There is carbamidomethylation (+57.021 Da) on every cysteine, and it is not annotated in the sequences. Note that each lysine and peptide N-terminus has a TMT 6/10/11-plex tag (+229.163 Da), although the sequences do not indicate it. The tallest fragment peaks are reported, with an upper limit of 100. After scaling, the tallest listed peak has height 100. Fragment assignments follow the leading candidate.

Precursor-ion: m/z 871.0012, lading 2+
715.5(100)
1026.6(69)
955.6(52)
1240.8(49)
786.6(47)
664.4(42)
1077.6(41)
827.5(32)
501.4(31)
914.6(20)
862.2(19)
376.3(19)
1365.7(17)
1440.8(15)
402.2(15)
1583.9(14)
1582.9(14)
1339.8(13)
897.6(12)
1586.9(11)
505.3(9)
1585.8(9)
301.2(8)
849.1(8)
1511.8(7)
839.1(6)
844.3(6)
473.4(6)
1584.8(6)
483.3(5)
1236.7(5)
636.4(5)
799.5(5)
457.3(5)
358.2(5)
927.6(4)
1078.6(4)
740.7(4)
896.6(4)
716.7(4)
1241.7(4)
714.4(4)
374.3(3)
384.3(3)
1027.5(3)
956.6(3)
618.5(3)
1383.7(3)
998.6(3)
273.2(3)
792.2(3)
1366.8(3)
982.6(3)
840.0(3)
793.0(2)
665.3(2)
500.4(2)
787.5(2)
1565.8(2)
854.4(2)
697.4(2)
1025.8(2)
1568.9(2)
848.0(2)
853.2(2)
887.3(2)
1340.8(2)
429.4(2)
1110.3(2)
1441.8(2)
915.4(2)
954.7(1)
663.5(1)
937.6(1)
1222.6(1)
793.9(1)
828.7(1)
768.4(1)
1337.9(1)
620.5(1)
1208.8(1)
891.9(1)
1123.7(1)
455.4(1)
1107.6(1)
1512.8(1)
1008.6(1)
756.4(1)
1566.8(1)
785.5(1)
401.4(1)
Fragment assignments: 273.2 (a1+), 301.2 (b1+), 358.2 (y1-H2O+), 374.3 (a2+), 376.3 (y1+), 384.3 (b2-H2O+), 402.2 (b2+), 473.4 (a3+), 483.3 (b3-H2O+), 501.4 (b3+), 505.3 (y2+), 618.5 (y3+), 636.4 (a4+), 664.4 (b4+), 665.3 (b4+ isotope), 715.5 (y4+), 716.7 (y4+ isotope), 786.6 (y5+), 787.5 (y5+ isotope), 799.5 (a5+), 827.5 (b5+), 828.7 (b5+ isotope), 862.2 (precursor-H2O++), 896.6 (y6-H2O+), 897.6 (y6-NH3+), 914.6 (y6+), 927.6 (a6+), 955.6 (b6+), 956.6 (b6+ isotope), 998.6 (a7+), 1026.6 (b7+), 1027.5 (b7+ isotope), 1077.6 (y7+), 1078.6 (y7+ isotope), 1123.7 (b8+), 1236.7 (b9+), 1240.8 (y8+), 1241.7 (y8+ isotope), 1339.8 (y9+), 1340.8 (y9+ isotope), 1365.7 (b10+), 1366.8 (b10+ isotope), 1440.8 (y10+), 1441.8 (y10+ isotope)
Match: ATVYYQAPLEK
Assignment confidence: 99%
Mods: only the fixed ones | Elemental formula: C76[13C]8H131N15[15N]2O22 | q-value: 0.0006 | From protein: ATPase family AAA domain-containing protein 2 (ATAD2, Q6PL18) | Species: Homo sapiens | Measured neutral mass: 1739.988 Da

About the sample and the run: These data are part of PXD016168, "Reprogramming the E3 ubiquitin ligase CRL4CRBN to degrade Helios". The sample comes from Homo sapiens. Sample details: run type: fraction series; strain: Jurkat; material: cells; health: T-cell acute lymphoblastic leukemia cell line; time: 4 hours; tmt channels: vehicle (DMSO) x3, ALV1 1 µM, ALV2 1 µM; fraction: 7. Enzyme: trypsin. MS2 spectra: CID, acquired on Orbitrap Fusion Lumos. Expect fragment mass errors of up to 0.5 m/z.